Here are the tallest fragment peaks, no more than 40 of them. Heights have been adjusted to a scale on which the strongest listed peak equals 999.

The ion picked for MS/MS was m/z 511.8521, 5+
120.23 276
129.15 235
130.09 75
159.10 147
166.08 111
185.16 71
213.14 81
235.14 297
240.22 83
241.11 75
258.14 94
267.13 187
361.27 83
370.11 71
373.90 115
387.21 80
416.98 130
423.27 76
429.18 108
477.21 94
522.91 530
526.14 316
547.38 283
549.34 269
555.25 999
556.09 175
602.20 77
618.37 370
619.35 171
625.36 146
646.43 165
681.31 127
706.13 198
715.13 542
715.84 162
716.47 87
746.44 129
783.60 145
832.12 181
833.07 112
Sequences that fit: {"FFQEEVIPHHTEWEKAGEVSR": "high"}
Explained intensity: 60%; Backbone bonds with an ion: 10 of 20; Protein match: Long-chain specific acyl-CoA dehydrogenase, mitochondrial (Acadl, P51174); Location: 67-87; Observed mass: 2554.224 Da; Order not fixed by the main ion series: F1-Q3, V6-I7, T11-E14, G17-E18, V19-R21
What each peak is:
120.23 276 immonium F
129.15 235 ?
130.09 75 ?
159.10 147 immonium W
166.08 111 ?
185.16 71 ?
213.14 81 ?
235.14 297 ?
240.22 83 ?
241.11 75 ?
258.14 94 ?
267.13 187 a2
361.27 83 y3
370.11 71 ?
373.90 115 y7^2
387.21 80 ?
416.98 130 ?
423.27 76 b3
429.18 108 ?
477.21 94 y12^3
522.91 530 y13^3
526.14 316 ?
547.38 283 y5
549.34 269 ?
555.25 999 y14^3
556.09 175 ?
602.20 77 ?
618.37 370 y6
619.35 171 y6+i
625.36 146 ?
646.43 165 y11^2
681.31 127 b5
706.13 198 ?
715.13 542 y12^2
715.84 162 ?
716.47 87 ?
746.44 129 y7
783.60 145 y13^2
832.12 181 y14^2 or b13-H2O^2
833.07 112 ?

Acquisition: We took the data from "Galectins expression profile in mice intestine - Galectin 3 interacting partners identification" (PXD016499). The biological material was derived from Mus musculus. The study asks whether glycolipid- and galectin-driven (GL-Lect) endocytosis operates in mouse intestinal enterocytes. Galectins in jejunum enterocyte lysates were enriched with lactose beads and identified by MS. His-tagged galectin-3 bound to jejunum (versus PBS alone) was pulled down with Ni-NTA to identify its binding partners. The sample: strain: C57BL/6; material: jejunum enterocytes. Peptides were generated by digestion with trypsin. Fragmentation used: HCD. Fragment m/z values are accurate only to about 0.5.